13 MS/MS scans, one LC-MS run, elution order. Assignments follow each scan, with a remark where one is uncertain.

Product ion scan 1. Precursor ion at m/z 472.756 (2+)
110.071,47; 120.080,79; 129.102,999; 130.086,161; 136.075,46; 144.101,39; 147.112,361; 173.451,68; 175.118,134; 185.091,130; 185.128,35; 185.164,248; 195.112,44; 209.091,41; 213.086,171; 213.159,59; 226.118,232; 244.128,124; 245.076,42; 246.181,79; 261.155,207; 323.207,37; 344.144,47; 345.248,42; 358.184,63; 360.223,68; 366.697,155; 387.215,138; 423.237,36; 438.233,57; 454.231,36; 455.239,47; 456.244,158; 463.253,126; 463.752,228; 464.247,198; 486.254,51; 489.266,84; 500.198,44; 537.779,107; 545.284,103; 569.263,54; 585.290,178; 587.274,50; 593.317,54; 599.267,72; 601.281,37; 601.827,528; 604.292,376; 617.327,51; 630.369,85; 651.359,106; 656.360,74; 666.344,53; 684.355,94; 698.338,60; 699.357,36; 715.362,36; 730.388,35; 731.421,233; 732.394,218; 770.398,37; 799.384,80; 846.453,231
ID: (+27.99)-ALKDEVNK
Conf.: 90%
Next best: nothing close
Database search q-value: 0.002
Order not fixed by the main ion series: none
Ion assignments: y1 (147.112), y2 (261.155), y3 (360.223), y4 (489.266), y5 (604.292), y6 (732.394), y6++ (366.697), y7++ (423.237), b4 (456.244), b5 (585.290), b6 (684.355), y1-H2O (129.102), y1-NH3 (130.086), y2-NH3 (244.128), y6-NH3 (715.362), y6-NH3++ (358.184), b2-H2O (195.112), b3-H2O (323.207), b4-H2O (438.233), b6-H2O (666.344), a2 (185.128), a6 (656.360), p-H2O++ (463.752), internal-DEV (344.144), internal-LKDE (486.254)

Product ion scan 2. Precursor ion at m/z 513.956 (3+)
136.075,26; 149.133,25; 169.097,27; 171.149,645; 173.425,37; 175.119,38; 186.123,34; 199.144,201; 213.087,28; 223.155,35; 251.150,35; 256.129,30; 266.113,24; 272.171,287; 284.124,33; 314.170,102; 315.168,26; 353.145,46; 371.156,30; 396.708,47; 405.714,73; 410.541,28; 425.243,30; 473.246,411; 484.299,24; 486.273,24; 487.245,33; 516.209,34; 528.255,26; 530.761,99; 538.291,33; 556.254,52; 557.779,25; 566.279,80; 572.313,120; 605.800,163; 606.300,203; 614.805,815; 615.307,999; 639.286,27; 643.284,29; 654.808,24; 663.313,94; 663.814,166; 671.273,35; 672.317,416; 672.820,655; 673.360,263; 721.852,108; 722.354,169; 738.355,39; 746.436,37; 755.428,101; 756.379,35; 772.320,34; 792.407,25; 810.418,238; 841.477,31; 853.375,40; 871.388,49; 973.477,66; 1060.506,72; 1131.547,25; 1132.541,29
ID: none found

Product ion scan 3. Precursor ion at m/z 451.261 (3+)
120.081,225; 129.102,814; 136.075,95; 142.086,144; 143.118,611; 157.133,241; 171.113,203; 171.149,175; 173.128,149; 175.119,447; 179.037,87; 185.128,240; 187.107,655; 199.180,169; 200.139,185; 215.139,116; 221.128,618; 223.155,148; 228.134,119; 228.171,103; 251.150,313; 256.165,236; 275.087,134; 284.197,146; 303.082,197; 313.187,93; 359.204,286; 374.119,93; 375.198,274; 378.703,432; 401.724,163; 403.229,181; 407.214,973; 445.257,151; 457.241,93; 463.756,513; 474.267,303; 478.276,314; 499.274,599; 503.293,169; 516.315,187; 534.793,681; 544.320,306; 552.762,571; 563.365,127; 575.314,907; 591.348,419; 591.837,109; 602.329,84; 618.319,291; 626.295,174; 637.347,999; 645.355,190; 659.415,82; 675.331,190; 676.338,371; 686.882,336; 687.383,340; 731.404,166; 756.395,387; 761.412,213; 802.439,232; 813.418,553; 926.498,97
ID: HLLNIK(+58.01)TVAER
Conf.: 75%
Next best: nothing close
Ion assignments: y1 (175.119), y3 (375.198), y4 (474.267), y5 (575.314), y6 (761.412), b2 (251.150), b4 (478.276), y4-NH3 (457.241), a2 (223.155), p-H2O+++ (445.257)

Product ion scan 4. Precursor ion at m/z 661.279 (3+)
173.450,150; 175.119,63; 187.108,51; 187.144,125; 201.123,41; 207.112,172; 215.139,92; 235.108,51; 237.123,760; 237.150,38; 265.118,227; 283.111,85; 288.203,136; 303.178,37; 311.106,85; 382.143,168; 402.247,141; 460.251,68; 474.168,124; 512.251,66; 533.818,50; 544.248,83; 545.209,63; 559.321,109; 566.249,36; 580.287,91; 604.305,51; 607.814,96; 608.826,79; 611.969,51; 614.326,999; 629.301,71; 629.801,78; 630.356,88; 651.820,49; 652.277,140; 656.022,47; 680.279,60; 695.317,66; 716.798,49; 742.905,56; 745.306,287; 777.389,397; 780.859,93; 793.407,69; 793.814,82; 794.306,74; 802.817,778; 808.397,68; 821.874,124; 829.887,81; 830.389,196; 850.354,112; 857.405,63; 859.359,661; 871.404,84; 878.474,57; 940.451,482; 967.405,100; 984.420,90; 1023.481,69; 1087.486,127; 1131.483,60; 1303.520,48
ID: TYLN[+0.9840]GEGDFC[+58.0055]KDNYAGR
Conf.: 90%
Next best: nothing close
Protein: Transketolase (tkt, C0CUV7)
Ion assignments: y1 (175.119), y3 (303.178), y5 (580.287), y6 (695.317), y8 (984.420), y9 (1131.483), y9++ (566.249), y11 (1303.520), y11++ (652.277), y12++ (716.798), y13++ (745.306), y14++ (802.817), y15++ (859.359), b2 (265.118), y8-NH3 (967.405), y14-H2O++ (793.814), y14-NH3++ (794.306), y15-H2O++ (850.354), a2 (237.123), internal-YA-CO (207.112), internal-YA (235.108)

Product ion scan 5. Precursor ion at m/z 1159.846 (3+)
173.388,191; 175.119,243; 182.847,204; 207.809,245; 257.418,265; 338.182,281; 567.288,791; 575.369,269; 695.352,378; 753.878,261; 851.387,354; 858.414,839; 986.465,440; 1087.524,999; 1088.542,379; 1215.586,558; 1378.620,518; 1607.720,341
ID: GPGYQQGYQGDGQNQYQTQYQTQYQTQYR selected as M+1
Conf.: 90%
Next best: nothing close
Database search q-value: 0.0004
Order not fixed by the main ion series: G1-Q17, T18-Q19, T26-Q27
Ion assignments: y1 (175.119), y2 (338.182), y4 (567.288), y5 (695.352), y6 (858.414), y7 (986.465), y8 (1087.524), y9 (1215.586), y10 (1378.620), y12 (1607.720)

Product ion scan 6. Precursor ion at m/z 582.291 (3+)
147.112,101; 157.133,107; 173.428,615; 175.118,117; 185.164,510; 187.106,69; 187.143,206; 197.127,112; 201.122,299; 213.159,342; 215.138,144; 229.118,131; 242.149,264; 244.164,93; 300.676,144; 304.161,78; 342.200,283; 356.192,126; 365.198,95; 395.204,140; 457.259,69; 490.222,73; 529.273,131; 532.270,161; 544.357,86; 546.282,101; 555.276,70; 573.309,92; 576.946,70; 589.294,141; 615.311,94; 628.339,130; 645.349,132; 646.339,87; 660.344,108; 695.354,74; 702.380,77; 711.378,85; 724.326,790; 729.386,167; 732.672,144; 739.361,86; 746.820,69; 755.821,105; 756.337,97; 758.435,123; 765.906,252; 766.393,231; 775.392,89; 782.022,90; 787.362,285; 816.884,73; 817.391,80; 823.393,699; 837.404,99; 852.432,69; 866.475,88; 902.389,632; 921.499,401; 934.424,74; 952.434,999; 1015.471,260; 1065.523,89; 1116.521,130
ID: TGKQNVTIDGDSFSFK selected as M+1
Conf.: 90%
Next best: nothing close
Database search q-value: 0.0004
Protein: Cell wall-binding repeat protein (CLOSTASPAR_01069, C0CVR6)
Order not fixed by the main ion series: T1-N5, G10-D11, S12-F15
Ion assignments: y1 (147.112), y5 (615.311), y7 (787.362), y8 (902.389), y9 (1015.471), y10 (1116.521), b5 (529.273), b6 (628.339), b7 (729.386), b7++ (365.198), b7-H2O (711.378), b7-H2O++ (356.192)

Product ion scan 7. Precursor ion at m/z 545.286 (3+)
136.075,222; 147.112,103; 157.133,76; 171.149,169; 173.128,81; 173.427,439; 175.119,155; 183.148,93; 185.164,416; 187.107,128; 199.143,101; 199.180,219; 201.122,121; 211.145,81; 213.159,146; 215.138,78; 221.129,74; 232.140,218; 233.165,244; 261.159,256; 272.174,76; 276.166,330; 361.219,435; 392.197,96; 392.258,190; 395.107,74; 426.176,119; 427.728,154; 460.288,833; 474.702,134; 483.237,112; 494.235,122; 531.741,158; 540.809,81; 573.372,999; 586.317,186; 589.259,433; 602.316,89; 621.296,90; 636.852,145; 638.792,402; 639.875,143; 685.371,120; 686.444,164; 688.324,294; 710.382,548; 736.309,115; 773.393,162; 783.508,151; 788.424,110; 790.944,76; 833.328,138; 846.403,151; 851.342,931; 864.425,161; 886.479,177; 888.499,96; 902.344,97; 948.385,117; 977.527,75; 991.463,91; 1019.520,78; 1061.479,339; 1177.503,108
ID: K(+58.01)FGDTEDPLLVSVR
Conf.: 75%
Next best: nothing close
Ion assignments: y1 (175.119), y3 (361.219), y4 (460.288), y5 (573.372), y7 (783.508), y7++ (392.258), b6 (736.309), b7 (851.342), b7++ (426.176), b8++ (474.702), b9 (1061.479), b5-H2O (589.259), b7-H2O (833.328), internal-PL-CO (183.148), internal-LV-CO (185.164), internal-VS (187.107), internal-PL (211.145), internal-LV (213.159)

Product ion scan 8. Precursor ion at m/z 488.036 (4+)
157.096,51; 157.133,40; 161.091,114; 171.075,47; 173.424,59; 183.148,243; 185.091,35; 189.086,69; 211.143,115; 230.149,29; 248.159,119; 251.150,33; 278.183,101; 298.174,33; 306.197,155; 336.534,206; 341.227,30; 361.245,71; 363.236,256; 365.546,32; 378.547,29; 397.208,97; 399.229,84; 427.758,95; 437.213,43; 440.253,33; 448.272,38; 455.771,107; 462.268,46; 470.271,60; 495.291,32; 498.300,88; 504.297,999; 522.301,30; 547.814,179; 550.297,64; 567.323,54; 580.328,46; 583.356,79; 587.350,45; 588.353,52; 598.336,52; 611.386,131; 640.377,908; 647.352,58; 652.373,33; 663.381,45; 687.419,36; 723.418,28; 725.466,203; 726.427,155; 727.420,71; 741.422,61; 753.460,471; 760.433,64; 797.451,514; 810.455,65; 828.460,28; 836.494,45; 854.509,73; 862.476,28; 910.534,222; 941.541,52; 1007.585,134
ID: ALRELGITSPLADLHITK selected as M+1
Conf.: 99%
Next best: nothing close
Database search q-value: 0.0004
Protein: TIGR00268 family protein (CLOSTASPAR_05202, C0D7F5)
Order not fixed by the main ion series: A1-R3, A12-D13, T17-K18
Ion assignments: y2 (248.159), y3 (361.245), y4 (498.300), y5 (611.386), y5++ (306.197), y7 (797.451), y7++ (399.229), y8 (910.534), y8++ (455.771), y9 (1007.585), y9++ (504.297), y9+++ (336.534), y10++ (547.814), y10+++ (365.546), y11++ (598.336), b3 (341.227), b4 (470.271), b5 (583.356), b6 (640.377), b7 (753.460), b8 (854.509), b8++ (427.758), b9 (941.541), y2-H2O (230.149), y9-H2O++ (495.291), b8-H2O (836.494), b9-H2O++ (462.268), a2 (157.133), a7 (725.466), internal-SP-CO (157.096), internal-TS-CO (161.091), internal-TS-H2O (171.075), internal-PL-CO (183.148), internal-SP (185.091), internal-TS (189.086), internal-PL (211.143), internal-LH (251.150), internal-SPL (298.174), internal-PLAD (397.208), internal-ADLH (437.213), internal-PLADLH (647.352)

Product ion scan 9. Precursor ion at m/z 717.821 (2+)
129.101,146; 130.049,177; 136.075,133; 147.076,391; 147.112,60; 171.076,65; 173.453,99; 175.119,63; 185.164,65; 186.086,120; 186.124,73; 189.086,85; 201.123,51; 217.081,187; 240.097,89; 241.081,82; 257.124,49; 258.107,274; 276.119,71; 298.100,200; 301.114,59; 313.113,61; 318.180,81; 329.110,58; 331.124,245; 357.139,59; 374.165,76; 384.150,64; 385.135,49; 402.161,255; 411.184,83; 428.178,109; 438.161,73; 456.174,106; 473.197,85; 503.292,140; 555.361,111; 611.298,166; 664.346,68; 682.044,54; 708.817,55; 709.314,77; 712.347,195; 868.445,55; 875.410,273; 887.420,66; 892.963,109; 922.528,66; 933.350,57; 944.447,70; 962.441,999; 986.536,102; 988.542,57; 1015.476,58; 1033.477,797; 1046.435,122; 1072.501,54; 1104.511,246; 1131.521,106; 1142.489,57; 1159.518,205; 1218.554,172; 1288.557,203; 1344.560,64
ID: unidentified

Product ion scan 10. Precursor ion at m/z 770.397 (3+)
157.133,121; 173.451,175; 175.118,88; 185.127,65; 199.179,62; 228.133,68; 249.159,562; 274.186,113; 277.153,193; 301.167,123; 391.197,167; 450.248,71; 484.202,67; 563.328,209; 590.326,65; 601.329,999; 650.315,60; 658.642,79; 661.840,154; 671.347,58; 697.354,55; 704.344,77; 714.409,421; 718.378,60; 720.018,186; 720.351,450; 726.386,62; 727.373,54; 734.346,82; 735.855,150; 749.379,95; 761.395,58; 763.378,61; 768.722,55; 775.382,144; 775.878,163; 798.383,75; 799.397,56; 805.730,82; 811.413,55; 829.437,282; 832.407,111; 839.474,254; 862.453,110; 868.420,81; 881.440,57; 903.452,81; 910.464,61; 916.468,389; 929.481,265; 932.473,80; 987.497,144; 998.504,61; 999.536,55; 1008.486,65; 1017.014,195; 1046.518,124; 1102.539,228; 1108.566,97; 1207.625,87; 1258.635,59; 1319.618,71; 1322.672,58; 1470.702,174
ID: YINVVHLPN(+0.98)GVDASDLPTEVR
Conf.: 95%
Next best: nothing close
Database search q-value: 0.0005
Protein: Choline-binding protein (ABID13_002363, A0ABV2FXH9)
Order not fixed by the main ion series: Y1-I2, V5-H6, P8-N9, T18-E19
Ion assignments: y1 (175.118), y2 (274.186), y5 (601.329), y5++ (301.167), y6 (714.409), y7 (829.437), y8 (916.468), y9 (987.497), y10 (1102.539), y12 (1258.635), y14 (1470.702), y14++ (735.855), y17++ (910.464), y19++ (1017.014), b2 (277.153), b3 (391.197), b6 (726.386), b7 (839.474), b10 (1108.566), b11 (1207.625), b12 (1322.672), b12++ (661.840), b13++ (697.354), b15++ (798.383), b17++ (903.452), y19-NH3++ (1008.486), a2 (249.159), internal-IN (228.133), internal-PN(+0.98)GVD (484.202)

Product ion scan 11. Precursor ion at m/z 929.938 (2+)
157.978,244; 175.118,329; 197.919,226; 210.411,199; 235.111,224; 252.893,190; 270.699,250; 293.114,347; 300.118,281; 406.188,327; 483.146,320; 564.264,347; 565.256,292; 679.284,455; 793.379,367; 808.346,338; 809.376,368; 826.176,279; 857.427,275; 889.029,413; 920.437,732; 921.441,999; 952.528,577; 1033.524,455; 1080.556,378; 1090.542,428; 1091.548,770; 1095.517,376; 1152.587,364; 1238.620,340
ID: EYLDTFGIGALN(+0.98)GSASDK
Conf.: 85%
Next best: nothing close
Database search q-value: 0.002
Protein: Pyruvate:ferredoxin oxidoreductase (nifJ, A0A3E2VL12)
Order not fixed by the main ion series: E1-Y2, L3-F6, G9-N12, G13-K18
Ion assignments: y6 (564.264), y10 (920.437), y11 (1033.524), y12 (1090.542), b2 (293.114)

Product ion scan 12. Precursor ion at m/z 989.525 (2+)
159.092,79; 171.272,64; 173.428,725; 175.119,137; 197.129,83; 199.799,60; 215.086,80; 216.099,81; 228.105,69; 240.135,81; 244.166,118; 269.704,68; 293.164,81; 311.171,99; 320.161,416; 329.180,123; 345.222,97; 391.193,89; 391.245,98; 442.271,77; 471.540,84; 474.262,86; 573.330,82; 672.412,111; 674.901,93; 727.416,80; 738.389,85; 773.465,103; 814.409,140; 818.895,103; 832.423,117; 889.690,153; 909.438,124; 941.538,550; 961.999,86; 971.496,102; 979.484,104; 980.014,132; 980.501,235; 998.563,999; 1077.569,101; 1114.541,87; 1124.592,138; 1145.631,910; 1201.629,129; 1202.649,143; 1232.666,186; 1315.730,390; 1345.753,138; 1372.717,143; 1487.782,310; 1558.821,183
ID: GVYVAGDGLFGPATVVEGIR selected as M+1
Conf.: 99%
Next best: nothing close
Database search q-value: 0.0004
Protein: dihydrouracil dehydrogenase (NAD(+)) (ygfK, A0A3E2VBH7)
Order not fixed by the main ion series: G1-Y3, G6-D7, G8-L9, P12-A13, G18-I19
Ion assignments: y1 (175.119), y3 (345.222), y4 (474.262), y5 (573.330), y6 (672.412), y7 (773.465), y9 (941.538), y10 (998.563), y11 (1145.631), y13 (1315.730), y15 (1487.782), y16 (1558.821), b3 (320.161), b9 (832.423), b10 (979.484), b9-H2O (814.409), p-H2O++ (980.014), p-NH3++ (980.501)

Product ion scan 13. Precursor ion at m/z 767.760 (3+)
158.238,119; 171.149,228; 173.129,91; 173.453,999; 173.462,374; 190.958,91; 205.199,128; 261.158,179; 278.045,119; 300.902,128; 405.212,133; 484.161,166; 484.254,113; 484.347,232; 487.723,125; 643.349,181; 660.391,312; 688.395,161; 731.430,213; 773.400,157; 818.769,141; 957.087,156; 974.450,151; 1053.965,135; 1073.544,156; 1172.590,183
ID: SLGSNNK(+58.01)TNVVLATLAGLTELK
Conf.: 35%
Next best: nothing close
Ion assignments: y6 (660.391), y7 (731.430), b9 (974.450), b9++ (487.723), b11 (1172.590), b12++ (643.349), a2 (173.129)

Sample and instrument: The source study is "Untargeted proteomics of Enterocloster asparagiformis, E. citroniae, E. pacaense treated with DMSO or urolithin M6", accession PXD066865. Recorded for this sample: material: cell lysate; treatment: vehicle (DMSO); time: 4 h. Cleaved with trypsin. The instrument used was Orbitrap Fusion.